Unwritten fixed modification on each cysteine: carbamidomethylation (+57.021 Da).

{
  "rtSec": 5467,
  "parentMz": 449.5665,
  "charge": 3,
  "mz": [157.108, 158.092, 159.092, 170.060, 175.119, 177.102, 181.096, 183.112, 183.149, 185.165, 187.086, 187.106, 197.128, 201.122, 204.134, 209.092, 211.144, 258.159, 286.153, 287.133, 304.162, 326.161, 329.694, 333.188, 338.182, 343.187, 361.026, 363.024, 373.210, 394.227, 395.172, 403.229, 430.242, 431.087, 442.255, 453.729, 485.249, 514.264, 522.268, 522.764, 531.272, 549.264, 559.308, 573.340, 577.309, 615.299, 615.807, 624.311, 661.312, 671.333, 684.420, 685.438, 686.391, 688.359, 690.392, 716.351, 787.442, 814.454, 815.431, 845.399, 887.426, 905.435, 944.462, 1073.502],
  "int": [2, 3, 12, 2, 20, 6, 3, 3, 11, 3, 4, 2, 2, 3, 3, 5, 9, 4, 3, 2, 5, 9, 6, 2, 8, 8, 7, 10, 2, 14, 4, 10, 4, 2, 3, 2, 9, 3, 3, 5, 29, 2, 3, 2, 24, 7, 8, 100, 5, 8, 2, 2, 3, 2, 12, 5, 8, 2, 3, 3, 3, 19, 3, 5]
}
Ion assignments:
175.119 y1 +R
304.162 y2 +E
403.229 y3 +V
661.312 y5 +EE
905.435 y7 +PF
531.272 y8 2+ +R
624.311 y9 2+ +W
286.153 b2 +VW
442.255 b3 +R
944.462 b7
522.268 b8 2+ +V
157.108 y1-H2O
158.092 y1-NH3
287.133 y2-NH3
514.264 y4-H2O
887.426 y7-H2O
258.159 a2
343.187 int WR
159.092 immonium W
Ranking:
* VWRPFEEVER, almost certain, 99%
Modified residues: none | Chemical formula: C62H91N17O17 | Theoretical neutral mass: 1345.6779 Da | Precursor mass error: -0.2 ppm | Intensity explained: 50% | Backbone bonds with an ion: 7 of 9 | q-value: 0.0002 | Observed mass: 1345.678 Da | Order not fixed by the main ion series: P4-F5

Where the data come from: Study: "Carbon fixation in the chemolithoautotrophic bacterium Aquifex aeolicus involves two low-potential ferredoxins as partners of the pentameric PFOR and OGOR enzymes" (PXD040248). Origin (species): Aquifex aeolicus. Recorded for this sample: strain: VF5; material: cells; medium: SME mineral medium with thiosulfate under H2/CO2; time: late exponential phase; extract: total protein extract (5% SDS), S-Trap digestion. The sample was digested using trypsin. Mass spectrometer: Q Exactive. Fragmentation method: HCD.